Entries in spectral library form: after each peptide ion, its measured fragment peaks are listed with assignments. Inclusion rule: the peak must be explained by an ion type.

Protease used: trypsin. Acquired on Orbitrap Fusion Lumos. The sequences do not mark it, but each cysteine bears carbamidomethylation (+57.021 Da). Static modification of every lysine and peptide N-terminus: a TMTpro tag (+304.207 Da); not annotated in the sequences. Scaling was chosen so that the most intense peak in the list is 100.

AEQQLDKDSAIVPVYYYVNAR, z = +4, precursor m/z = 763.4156
136.075 (6) [immonium Y]
169.133 (16) [int(VP-CO)]
175.118 (4) [y1]
197.128 (15) [int(VP)]
240.097 (5) [int(EQ-H2O)]
246.156 (1) [y2]
257.124 (3) [int(QQ)]
258.107 (2) [int(EQ)]
305.213 (5) [cleaved tag]
343.171 (3) [y3-NH3]
360.192 (10) [int(PVY)]
376.251 (17) [b1]
459.266 (9) [y4]
490.196 (3) [int(YYY)]
505.293 (28) [b2]
548.336 (10) [int(DK)]
572.791 (10) [y9^2]
622.328 (17) [y5]
633.352 (25) [b3]
661.416 (3) [int(LDK)]
663.363 (16) [int(DKD)]
686.320 (3) [int(PVYYY)]
711.415 (11) [b7^2]
761.409 (30) [b4]
768.927 (17) [b8^2]
785.391 (25) [y6]
812.443 (18) [b9^2]
838.956 (14) [b10-H2O^2]
847.962 (69) [b10^2]
904.503 (41) [b11^2]
948.454 (46) [y7]
954.038 (14) [b12^2]
989.520 (7) [b6]
1047.518 (11) [y8]
1127.544 (3) [y9-NH3]
1144.575 (100) [y9]
1243.642 (8) [y10]
1356.727 (2) [y11]
1357.729 (2) [y11 13C]
Match confidence: confident

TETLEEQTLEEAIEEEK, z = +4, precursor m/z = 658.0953
305.216 (19) [cleaved tag]
372.174 (16) [int(LEE)]
451.320 (100) [y1]
535.303 (13) [b2]
562.349 (20) [y2-H2O]
580.363 (35) [y2]
636.352 (47) [b3]
709.405 (34) [y3]
749.435 (28) [b4]
820.441 (16) [y4-H2O]
838.454 (22) [y4]
878.478 (36) [b5]
1007.527 (26) [b6]
1135.570 (14) [b7]
Match confidence: confident